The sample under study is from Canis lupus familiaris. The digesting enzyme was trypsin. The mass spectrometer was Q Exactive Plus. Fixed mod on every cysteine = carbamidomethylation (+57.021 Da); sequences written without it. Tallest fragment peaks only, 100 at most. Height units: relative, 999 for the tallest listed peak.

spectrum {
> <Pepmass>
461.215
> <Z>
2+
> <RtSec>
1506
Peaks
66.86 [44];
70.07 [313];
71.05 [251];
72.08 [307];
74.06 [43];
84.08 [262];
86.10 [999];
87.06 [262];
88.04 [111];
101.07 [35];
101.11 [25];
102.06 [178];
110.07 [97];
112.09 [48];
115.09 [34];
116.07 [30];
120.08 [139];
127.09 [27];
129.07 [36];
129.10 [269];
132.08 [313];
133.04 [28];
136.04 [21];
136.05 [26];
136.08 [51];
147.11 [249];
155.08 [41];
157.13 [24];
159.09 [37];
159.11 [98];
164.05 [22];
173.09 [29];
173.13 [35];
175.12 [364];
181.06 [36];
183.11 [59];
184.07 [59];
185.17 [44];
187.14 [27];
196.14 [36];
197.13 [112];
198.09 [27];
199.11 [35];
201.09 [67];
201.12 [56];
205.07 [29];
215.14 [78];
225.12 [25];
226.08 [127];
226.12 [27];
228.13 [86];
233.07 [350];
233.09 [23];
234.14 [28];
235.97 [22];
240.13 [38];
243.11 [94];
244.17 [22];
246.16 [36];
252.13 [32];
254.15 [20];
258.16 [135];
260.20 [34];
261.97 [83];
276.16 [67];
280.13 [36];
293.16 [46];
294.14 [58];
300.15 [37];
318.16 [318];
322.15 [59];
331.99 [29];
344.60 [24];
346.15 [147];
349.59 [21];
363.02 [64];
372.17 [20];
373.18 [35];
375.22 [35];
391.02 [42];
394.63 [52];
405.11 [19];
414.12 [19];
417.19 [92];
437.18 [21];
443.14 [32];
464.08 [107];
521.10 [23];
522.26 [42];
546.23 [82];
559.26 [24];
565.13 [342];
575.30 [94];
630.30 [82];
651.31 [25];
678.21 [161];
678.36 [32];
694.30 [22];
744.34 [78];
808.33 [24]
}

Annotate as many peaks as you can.
86.10	immonium L/I
87.06	immonium N
88.04	immonium D
112.09	immonium R-NH3
159.09	immonium W
175.12	y1+
228.13	b2+
258.16	y2-CH4SO+
322.15	y2+
373.18	y3-CH4SO+
437.18	y3+
559.26	y4-CH4SO+
630.30	y5-CH4SO+
694.30	y5+
744.34	y6-CH4SO+
808.33	y6+

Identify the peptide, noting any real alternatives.
* INAWDM(+15.99)R - 95%

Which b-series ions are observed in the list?
b2.

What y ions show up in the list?
y1, y2, y3, y5 and y6.

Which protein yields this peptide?
Thimet oligopeptidase (THOP1, A0A8C0MK53), residues 332 to 338 (not unique: other genes encoding it, 1).

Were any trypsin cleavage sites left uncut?
Missed cleavages: none.